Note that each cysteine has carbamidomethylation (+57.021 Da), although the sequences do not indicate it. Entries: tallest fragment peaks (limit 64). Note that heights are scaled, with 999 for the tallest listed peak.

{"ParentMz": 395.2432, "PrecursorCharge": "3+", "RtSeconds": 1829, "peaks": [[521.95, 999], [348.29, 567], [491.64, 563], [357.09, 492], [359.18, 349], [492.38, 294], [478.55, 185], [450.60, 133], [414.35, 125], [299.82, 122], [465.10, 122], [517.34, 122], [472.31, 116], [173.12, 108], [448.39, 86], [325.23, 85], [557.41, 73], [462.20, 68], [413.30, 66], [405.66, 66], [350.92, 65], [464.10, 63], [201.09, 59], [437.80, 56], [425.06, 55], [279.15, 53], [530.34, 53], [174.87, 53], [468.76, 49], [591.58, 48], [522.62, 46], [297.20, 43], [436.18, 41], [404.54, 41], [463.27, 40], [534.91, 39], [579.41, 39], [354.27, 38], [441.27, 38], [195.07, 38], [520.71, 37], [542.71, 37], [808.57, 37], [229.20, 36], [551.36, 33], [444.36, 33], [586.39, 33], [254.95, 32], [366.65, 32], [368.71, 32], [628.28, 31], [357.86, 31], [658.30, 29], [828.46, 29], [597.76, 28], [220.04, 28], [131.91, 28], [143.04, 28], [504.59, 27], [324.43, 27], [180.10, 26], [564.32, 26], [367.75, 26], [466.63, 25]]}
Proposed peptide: DLKNIKIPSR
How sure: 0.99
Formula: C52H94N16O15; Mass error: -0.6 ppm; Intensity explained: 13%; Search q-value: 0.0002; Neutral mass: 1182.708 Da; Order taken from the database: N4-K6, P8-R10
Marked peaks: 229.20 -> b2 | 359.18 -> y3 | 414.35 -> y7^2 | 472.31 -> y4 | 478.55 -> y8^2 | 534.91 -> y9^2

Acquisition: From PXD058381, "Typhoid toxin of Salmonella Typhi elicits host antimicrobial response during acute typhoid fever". This one is from Homo sapiens. Sample conditions: material: blood plasma, immunodepleted of 14 abundant proteins. Digestion enzyme: trypsin. Setup: LTQ Orbitrap Elite, CID. Expect fragment mass errors of up to 0.5 m/z.